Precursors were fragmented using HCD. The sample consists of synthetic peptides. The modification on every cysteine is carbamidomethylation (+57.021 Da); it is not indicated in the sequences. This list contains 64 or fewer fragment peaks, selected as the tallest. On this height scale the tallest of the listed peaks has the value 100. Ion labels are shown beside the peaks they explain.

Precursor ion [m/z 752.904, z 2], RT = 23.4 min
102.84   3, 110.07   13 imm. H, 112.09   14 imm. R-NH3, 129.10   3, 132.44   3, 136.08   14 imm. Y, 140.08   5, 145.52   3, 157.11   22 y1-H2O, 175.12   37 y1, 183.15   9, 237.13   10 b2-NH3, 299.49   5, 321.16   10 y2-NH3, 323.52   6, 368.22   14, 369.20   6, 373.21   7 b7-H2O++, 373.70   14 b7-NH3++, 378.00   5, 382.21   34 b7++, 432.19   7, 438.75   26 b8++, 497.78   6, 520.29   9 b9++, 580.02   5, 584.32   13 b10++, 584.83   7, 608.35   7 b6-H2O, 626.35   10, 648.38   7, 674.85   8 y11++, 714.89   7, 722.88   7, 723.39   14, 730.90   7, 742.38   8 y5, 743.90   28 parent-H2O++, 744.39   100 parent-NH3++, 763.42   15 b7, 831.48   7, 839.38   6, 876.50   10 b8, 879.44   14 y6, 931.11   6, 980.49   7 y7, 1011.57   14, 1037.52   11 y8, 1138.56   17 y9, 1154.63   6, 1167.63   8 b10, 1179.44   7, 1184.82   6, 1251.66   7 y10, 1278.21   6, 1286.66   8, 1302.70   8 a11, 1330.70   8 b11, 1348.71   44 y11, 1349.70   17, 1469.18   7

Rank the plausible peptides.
{"RPITGTHLYQYR": "high, 99%"}

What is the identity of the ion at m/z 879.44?
Ion y6 is the peak at m/z 879.44: the last 6 residues (HLYQYR), charge 1+.

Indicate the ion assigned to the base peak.
mz=744.39; ion=parent-NH3++; description=the whole peptide after loss of ammonia

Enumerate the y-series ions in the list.
y1, y5, y6, y7, y8, y9, y10 and y11.

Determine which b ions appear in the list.
b7, b8, b9, b10 and b11.